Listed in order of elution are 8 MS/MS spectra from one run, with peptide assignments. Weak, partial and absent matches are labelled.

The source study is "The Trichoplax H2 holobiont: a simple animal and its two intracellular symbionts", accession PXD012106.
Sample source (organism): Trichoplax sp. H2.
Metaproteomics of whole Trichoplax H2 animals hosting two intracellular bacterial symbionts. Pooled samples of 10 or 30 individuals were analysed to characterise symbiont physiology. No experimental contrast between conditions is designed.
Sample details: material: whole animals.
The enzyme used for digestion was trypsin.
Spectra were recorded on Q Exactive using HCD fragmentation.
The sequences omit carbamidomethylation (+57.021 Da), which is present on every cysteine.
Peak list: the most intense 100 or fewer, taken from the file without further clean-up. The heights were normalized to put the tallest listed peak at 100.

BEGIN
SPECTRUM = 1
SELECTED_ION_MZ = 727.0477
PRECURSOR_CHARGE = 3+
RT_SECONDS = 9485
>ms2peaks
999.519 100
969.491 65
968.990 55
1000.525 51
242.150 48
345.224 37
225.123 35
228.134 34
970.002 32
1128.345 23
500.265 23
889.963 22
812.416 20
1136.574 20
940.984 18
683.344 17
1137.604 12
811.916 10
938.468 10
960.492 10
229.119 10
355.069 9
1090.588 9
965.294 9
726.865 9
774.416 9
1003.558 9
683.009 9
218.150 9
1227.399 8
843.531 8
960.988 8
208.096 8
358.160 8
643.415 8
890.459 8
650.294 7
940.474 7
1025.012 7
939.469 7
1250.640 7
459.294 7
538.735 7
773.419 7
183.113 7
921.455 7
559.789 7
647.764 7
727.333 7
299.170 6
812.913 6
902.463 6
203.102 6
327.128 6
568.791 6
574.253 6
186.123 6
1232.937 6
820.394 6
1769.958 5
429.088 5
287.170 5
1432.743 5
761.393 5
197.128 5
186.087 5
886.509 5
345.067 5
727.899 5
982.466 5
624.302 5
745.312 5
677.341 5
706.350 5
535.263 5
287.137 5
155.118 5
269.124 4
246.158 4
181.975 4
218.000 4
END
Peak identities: 999.519 [y10], 969.491 [y20++ isotope], 968.990 [y20++], 1000.525 [y10 isotope], 242.150 [b2], 345.224 [y3], 225.123 [b2-NH3], 228.134 [int GAV], 500.265 [y10++], 889.963 [y18++], 812.416 [y16++ isotope], 1136.574 [y11], 940.984 [y19++ isotope], 811.916 [y16++], 960.492 [y20-NH3++], 229.119 [int DL], 774.416 [y7], 960.988 [y20-NH3++ isotope], 890.459 [y18++ isotope], 940.474 [y19++], 559.789 [y11-H2O++], 299.170 [b3], 812.913 [y16++ 2nd isotope], 902.463 [y9], 568.791 [y11++], 1432.743 [y14-H2O], 761.393 [y15++], 186.087 [int QG], 287.137 [int QGT], 269.124 [int QGT-H2O]
Matches:
  LQGTGVTANSLHPGAVNTDLGR via the M+1 peak: 0.90
Matched intensity: 62%; Protein: Retinol dehydrogenase 13 (TRIADDRAFT_19714, B3RKN6); Neutral mass: 2178.121 Da (M+1 peak)

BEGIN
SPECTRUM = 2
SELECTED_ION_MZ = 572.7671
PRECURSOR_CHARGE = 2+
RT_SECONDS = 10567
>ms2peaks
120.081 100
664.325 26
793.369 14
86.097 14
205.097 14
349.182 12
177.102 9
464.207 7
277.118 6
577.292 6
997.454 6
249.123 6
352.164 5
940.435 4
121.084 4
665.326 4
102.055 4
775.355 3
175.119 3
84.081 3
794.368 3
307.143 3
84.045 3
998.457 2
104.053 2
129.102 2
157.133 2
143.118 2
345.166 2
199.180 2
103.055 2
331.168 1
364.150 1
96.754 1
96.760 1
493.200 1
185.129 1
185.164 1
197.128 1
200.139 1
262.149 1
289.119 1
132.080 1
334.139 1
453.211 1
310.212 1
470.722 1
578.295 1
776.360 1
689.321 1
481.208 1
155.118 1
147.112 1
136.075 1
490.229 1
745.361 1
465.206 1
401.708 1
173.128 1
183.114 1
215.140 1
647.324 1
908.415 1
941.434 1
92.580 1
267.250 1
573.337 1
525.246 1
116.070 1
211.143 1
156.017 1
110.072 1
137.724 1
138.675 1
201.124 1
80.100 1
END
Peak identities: 120.081 [imm F], 664.325 [y6], 793.369 [y7], 86.097 [imm L/I], 205.097 [b2], 349.182 [y3], 177.102 [a2], 464.207 [y4], 277.118 [int FE], 577.292 [y5], 997.454 [y9], 249.123 [int FE-CO], 352.164 [b3], 940.435 [y8], 121.084 [imm F isotope], 665.326 [y6 isotope], 102.055 [imm E], 775.355 [y7-H2O], 175.119 [y1], 794.368 [y7 isotope], 84.045 [imm E-H2O], 998.457 [y9 isotope], 331.168 [y3-H2O], 364.150 [int FES], 262.149 [y2], 334.139 [int GFE], 453.211 [a4], 470.722 [y8++], 578.295 [y5 isotope], 776.360 [y7-H2O isotope], 481.208 [b4], 490.229 [y9-H2O++], 465.206 [y4 isotope], 173.128 [int SL-CO], 183.114 [int SL-H2O], 941.434 [y8 isotope], 201.124 [int SL]
Matches:
  FGFESLN[+0.9840]SSR: 0.99
Matched intensity: 87%; Protein: Uncharacterized protein (TRIADDRAFT_60571, B3S8K5); Neutral mass: 1143.520 Da

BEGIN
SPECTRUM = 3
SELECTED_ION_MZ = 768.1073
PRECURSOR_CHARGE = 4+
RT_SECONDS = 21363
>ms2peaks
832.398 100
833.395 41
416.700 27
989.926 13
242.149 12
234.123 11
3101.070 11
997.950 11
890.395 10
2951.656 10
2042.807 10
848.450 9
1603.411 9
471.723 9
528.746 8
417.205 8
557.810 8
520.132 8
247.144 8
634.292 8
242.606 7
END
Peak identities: 832.398 [y7], 833.395 [y7 isotope], 416.700 [y7++], 242.149 [int IQ], 997.950 [b17++], 471.723 [y8-H2O++], 417.205 [y7++ isotope], 634.292 [y5]
Matches:
  QAWGTHYDVHSLYGYSEIQPTLEGCR via the M+2 peak: 0.60
Neutral mass: 3068.400 Da (M+2 peak)

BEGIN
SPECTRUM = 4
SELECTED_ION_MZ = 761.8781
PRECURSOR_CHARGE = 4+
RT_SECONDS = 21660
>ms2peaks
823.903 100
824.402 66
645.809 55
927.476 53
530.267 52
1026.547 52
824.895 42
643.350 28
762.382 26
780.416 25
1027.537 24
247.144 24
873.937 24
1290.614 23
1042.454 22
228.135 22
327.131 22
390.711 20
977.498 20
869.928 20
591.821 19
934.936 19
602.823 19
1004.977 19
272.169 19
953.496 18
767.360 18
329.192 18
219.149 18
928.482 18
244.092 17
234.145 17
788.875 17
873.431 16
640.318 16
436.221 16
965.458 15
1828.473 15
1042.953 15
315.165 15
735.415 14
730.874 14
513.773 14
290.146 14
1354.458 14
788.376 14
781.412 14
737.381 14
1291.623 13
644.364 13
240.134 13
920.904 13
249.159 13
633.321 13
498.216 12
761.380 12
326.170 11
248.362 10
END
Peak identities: 823.903 [y15++], 824.402 [y15++ isotope], 927.476 [y8], 530.267 [y5], 1026.547 [y9], 643.350 [y6], 780.416 [y7], 247.144 [int VF], 873.937 [b16++ isotope], 228.135 [b2], 390.711 [y7++], 591.821 [y11++], 953.496 [b9], 329.192 [y3], 219.149 [int VF-CO], 928.482 [y8 isotope], 244.092 [int DQ], 788.875 [y14++ isotope], 873.431 [b16++], 640.318 [b12-H2O++], 315.165 [b3], 730.874 [y13++], 513.773 [y9++], 788.376 [y14++], 498.216 [int PDAVD], 761.380 [parent++++], 326.170 [b6-NH3++]
Matches:
  LNSQKPDAVDQTVADYDGVVFHISNPGR via the M+2 peak: 0.95
Matched intensity: 55%; Protein: Arp2/3 complex 34 kDa subunit (TRIADDRAFT_50117, B3RQR0); Neutral mass: 3043.483 Da (M+2 peak)

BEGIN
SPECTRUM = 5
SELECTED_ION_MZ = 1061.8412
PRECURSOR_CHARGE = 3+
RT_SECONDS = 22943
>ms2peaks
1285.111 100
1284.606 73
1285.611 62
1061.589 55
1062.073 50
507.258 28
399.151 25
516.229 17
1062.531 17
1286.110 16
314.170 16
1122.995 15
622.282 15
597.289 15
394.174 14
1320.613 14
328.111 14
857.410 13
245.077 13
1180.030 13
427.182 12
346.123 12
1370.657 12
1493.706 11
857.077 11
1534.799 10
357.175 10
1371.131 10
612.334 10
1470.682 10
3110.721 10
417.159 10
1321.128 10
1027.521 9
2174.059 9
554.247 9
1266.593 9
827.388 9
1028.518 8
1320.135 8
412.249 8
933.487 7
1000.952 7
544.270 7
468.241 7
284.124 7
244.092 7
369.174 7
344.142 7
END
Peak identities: 1285.111 [y22++ isotope], 1284.606 [y22++], 1285.611 [y22++ 2nd isotope], 507.258 [y4], 1286.110 [y22++ 3rd isotope], 314.170 [b3], 1122.995 [y19++], 622.282 [y5], 597.289 [b6-H2O], 394.174 [y3], 328.111 [int DET-H2O], 245.077 [int DE], 346.123 [int DET], 1370.657 [y24++], 1470.682 [y12], 417.159 [int DETA], 1320.135 [y23++], 1000.952 [y17++], 544.270 [b5], 344.142 [int VDE]
Matches:
  VVDETAPLLDEMQGITSVHAQYYDLCSK via the M+1 peak: 0.90
Matched intensity: 53%; Protein: 26S proteasome non-ATPase regulatory subunit 13 (TRIADDRAFT_64377, B3SC01); Neutral mass: 3182.502 Da (M+1 peak)

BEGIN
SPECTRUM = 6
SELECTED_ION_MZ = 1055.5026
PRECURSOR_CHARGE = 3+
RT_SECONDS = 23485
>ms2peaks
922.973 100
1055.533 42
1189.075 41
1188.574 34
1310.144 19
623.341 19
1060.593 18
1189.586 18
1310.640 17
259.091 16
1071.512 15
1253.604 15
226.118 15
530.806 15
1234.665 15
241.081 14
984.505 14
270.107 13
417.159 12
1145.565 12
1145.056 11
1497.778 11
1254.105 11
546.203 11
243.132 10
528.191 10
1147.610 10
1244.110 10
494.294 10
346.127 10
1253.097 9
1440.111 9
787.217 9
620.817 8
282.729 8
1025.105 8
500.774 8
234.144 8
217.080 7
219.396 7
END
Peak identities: 1189.075 [y21++ isotope], 1188.574 [y21++], 623.341 [y5], 1060.593 [y9], 1189.586 [y21++ 2nd isotope], 259.091 [int EE], 1071.512 [y19++], 1253.604 [y22++ isotope], 226.118 [int PQ], 530.806 [y9++], 1234.665 [y11], 241.081 [int EE-H2O], 984.505 [y17++], 270.107 [b3-H2O], 417.159 [b4], 1145.565 [y20++ isotope], 1145.056 [y20++], 1254.105 [y22++ 2nd isotope], 546.203 [b5], 243.132 [int EL], 528.191 [b5-H2O], 1147.610 [y10], 1244.110 [y22-H2O++], 494.294 [y4], 1253.097 [y22++], 234.144 [y2], 217.080 [int SE]
Matches:
  ASEEELESFSSDDIKDFSSPQVIEFLSK via the M+1 peak: 0.90
Matched intensity: 60%; Protein: Leukotriene A(4) hydrolase (TRIADDRAFT_23795, B3RUY4); Neutral mass: 3163.486 Da (M+1 peak)

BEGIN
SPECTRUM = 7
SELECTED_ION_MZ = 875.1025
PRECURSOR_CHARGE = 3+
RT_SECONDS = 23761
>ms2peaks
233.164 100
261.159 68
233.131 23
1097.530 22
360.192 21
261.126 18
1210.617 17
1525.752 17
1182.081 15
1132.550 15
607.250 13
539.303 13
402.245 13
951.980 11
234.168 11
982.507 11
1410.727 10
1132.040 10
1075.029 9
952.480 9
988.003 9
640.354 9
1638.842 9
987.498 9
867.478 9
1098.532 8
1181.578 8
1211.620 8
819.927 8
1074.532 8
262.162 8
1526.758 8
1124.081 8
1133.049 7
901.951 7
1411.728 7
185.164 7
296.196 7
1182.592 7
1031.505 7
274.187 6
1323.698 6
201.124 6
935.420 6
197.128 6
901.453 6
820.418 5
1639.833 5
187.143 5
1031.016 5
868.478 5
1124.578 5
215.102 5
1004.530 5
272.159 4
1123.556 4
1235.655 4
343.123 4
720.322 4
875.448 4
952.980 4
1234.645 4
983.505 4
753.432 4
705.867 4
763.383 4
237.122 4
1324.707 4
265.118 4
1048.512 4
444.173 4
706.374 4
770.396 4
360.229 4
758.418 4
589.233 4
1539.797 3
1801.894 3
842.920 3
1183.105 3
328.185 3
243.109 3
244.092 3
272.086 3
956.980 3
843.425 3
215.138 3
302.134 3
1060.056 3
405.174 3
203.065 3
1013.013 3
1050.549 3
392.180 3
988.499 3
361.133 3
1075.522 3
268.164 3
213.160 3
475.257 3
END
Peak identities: 233.164 [a2], 261.159 [b2], 1210.617 [y10], 1525.752 [b14], 1182.081 [y21++ isotope], 1132.550 [y20++ isotope], 539.303 [y4], 402.245 [y3], 951.980 [y16++], 234.168 [a2 isotope], 982.507 [y8], 1410.727 [y12], 1132.040 [y20++], 1075.029 [y19++ isotope], 952.480 [y16++ isotope], 988.003 [y17++ isotope], 640.354 [y5], 1638.842 [y14], 987.498 [y17++], 867.478 [y7], 1181.578 [y21++], 1211.620 [y10 isotope], 819.927 [y14++], 1074.532 [y19++], 262.162 [b2 isotope], 1526.758 [b14 isotope], 1133.049 [y20++ 2nd isotope], 901.951 [y15++ isotope], 1411.728 [y12 isotope], 185.164 [int LV-CO], 1182.592 [y21++ 2nd isotope], 274.187 [y2], 1323.698 [y11], 201.124 [int SL], 197.128 [int LT-H2O], 901.453 [y15++], 1639.833 [y14 isotope], 187.143 [int LT-CO], 1031.016 [y18++], 868.478 [y7 isotope], 215.102 [int VD], 952.980 [y16++ 2nd isotope], 983.505 [y8 isotope], 753.432 [y6], 705.867 [y12++], 763.383 [y13++], 237.122 [int TY-CO], 1324.707 [y11 isotope], 265.118 [int TY], 706.374 [y12++ isotope], 360.229 [b3], 1801.894 [y15], 328.185 [int LVD], 215.138 [int LT], 302.134 [int VDS], 203.065 [int DS], 392.180 [int YLD], 988.499 [y17++ 2nd isotope], 361.133 [int DSSA], 1075.522 [y19++ 2nd isotope], 213.160 [int LV], 475.257 [b4]
Matches:
  FLVDSSATYLDSLIDDNLTHQVR via the M+1 peak: 0.90
Matched intensity: 71%; Protein: G protein-coupled receptor kinase (TRIADDRAFT_28308, B3S3B4); Neutral mass: 2622.286 Da (M+1 peak)

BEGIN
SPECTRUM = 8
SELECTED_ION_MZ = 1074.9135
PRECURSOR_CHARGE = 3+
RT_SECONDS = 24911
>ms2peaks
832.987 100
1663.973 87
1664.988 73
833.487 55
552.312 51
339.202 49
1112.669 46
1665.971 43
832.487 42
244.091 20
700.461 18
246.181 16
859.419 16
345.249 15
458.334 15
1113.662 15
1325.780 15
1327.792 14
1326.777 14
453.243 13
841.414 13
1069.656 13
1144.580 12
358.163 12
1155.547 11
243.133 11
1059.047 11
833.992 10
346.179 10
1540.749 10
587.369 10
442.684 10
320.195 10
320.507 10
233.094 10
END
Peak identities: 832.987 [y15++ isotope], 1663.973 [y15], 1664.988 [y15 isotope], 833.487 [y15++ 2nd isotope], 552.312 [int PLQNV], 339.202 [int PLQ], 1112.669 [y10], 832.487 [y15++], 244.091 [int NE], 700.461 [y6], 246.181 [y2], 859.419 [b8], 345.249 [y3], 458.334 [y4], 1325.780 [y12], 1327.792 [y12 2nd isotope], 1326.777 [y12 isotope], 453.243 [int PLQN], 841.414 [b8-H2O], 358.163 [int LED], 243.133 [int LE], 833.992 [y15++ 3rd isotope], 346.179 [b3], 587.369 [y5], 233.094 [b2]
Matches:
  TMLEDLGVGEVNEAVPLQNVNNAILELVVK via the M+2 peak: 0.90
Matched intensity: 84%; Protein: Skp1-related protein (TRIADDRAFT_63284, B3RW23); Neutral mass: 3221.719 Da (M+2 peak)